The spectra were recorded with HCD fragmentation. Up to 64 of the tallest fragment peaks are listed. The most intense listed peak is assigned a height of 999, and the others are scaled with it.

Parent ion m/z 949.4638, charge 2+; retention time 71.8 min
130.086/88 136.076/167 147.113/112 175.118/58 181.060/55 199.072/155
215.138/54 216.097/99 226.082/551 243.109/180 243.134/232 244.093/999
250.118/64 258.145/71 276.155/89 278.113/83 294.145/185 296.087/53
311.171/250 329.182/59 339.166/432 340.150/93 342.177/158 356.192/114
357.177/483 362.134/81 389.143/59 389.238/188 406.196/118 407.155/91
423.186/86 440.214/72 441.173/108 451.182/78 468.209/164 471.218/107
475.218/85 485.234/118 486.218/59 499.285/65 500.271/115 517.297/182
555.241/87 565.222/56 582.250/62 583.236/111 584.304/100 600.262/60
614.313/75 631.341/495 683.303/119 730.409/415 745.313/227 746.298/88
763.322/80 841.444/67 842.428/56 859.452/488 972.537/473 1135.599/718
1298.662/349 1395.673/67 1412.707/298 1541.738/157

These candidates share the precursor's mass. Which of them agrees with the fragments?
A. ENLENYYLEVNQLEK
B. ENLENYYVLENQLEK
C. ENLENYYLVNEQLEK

(A)
How many b and y ions does each candidate match? 17 for A, 15 for B and 15 for C.

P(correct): 0.99
Fragment matches:
244.093 b2
1135.599 y9
226.082 b2-H2O
631.341 y5
859.452 y7
357.177 b3
972.537 y8
339.166 b3-H2O
730.409 y6
1298.662 y10
1412.707 y11
243.134 int. LE
745.313 b6-H2O
389.238 y3
517.297 y4
243.109 int. NQ
136.076 imm Y
468.209 b4-H2O
342.177 int. VNQ
1541.738 y12
485.234 int. NQLE
406.196 int. YLE
500.271 y4-NH3
356.192 int. NQL
147.113 y1
583.236 b5-NH3
441.173 int. NYY
471.218 int. NLEN
216.097 a2
340.150 b3-NH3
407.155 int. ENY
276.155 y2
130.086 y1-NH3
746.298 b6-NH3
278.113 int. NY
763.322 b6
614.313 y5-NH3
440.214 int. YYL
258.145 y2-H2O
841.444 y7-H2O
1395.673 y11-NH3
499.285 y4-H2O
250.118 int. NY-CO
582.250 b5-H2O
600.262 b5
486.218 b4
329.182 a3
389.143 int. ENY-H2O
842.428 y7-NH3
215.138 int. LE-CO